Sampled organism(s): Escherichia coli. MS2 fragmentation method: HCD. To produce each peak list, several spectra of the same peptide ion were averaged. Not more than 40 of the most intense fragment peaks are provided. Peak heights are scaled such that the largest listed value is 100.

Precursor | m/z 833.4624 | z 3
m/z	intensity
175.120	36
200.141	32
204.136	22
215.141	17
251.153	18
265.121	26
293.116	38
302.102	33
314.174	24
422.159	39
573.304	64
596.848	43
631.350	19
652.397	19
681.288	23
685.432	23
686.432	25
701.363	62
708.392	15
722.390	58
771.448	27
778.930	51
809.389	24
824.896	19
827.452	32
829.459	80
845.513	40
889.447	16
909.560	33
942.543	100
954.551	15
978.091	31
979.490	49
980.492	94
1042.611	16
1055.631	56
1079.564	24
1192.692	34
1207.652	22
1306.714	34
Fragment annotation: y1 (175.120); y5 (573.304); y6 (701.363); y7 (829.459); y8 (942.543); y9 (1055.631); y10 (1192.692); y10^2 (596.848); y15^2 (845.513); y16^2 (909.560); y17^2 (978.091); y18^2 (1042.611); y20^3 (771.448); b3 (302.102); b6 (681.288); b7 (809.389); b11 (1207.652); b12 (1306.714); b13^2 (722.390); b14^2 (778.930); b17-H2O^2 (954.551); internal HL (251.153)
Candidate peptides:
1. ADDLEHKTALLVHLLKQPEATR (confidence 99%)
Modifications: none
Molecular formula: C110H184N32O34
Matched intensity: 63%
Bond coverage: 14 of 21
Source protein: ATP-dependent RNA helicase SrmB (srmB, P21507)
Stretches of unproven order: A1-D2, T8-L11, P18-T21